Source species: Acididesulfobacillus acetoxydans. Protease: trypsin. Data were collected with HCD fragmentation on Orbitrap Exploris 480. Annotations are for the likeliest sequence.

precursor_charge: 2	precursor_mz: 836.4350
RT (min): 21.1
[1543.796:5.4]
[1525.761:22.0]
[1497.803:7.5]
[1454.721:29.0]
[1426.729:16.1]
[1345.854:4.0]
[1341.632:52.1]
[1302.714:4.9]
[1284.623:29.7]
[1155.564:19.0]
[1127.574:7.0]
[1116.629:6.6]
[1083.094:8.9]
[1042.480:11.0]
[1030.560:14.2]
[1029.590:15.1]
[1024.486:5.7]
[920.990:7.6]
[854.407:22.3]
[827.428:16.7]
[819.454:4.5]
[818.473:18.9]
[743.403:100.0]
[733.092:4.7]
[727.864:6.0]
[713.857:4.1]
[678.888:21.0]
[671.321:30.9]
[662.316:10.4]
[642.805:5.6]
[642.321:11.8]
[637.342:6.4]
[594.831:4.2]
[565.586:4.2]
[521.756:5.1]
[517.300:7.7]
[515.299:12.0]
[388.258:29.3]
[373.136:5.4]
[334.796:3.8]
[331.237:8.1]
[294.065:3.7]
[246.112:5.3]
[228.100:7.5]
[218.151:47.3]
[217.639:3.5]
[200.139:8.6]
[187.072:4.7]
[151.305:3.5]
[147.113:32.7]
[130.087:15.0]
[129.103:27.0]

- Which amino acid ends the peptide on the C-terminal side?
  K = lysine.

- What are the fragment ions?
  y14++ = 743.403 | b13+ = 1341.632 | y2+ = 218.151 | y1+ = 147.113 | b13++ = 671.321 | b12+ = 1284.623 | y4+ = 388.258 | b14+ = 1454.721 | y1-H2O+ = 129.103 | b8+ = 854.407 | b15+ = 1525.761 | y13++ = 678.888 | b11+ = 1155.564 | y8+ = 818.473 | precursor-H2O++ = 827.428 | a14+ = 1426.729 | y1-NH3+ = 130.087 | y10+ = 1030.560 | b6+ = 642.321 | b10+ = 1042.480 | b13-H2O++ = 662.316 | y2-H2O+ = 200.139 | y3+ = 331.237 | y5+ = 517.300 | a11+ = 1127.574 | b14++ = 727.864 | b10-H2O+ = 1024.486 | b12++ = 642.805 | b4+ = 373.136 | b10++ = 521.756 | b2+ = 187.072

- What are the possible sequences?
  - ADEGIRPDTSLEGLAK (prob. 99%)

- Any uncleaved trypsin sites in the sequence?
  Count: 0.

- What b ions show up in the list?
  b2, b4, b6, b8, b10, b11, b12, b13, b14 and b15.

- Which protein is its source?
  Acetyl-CoA acetyltransferase (DEACI_1577, A0A8S0WG65), residues 208 to 223.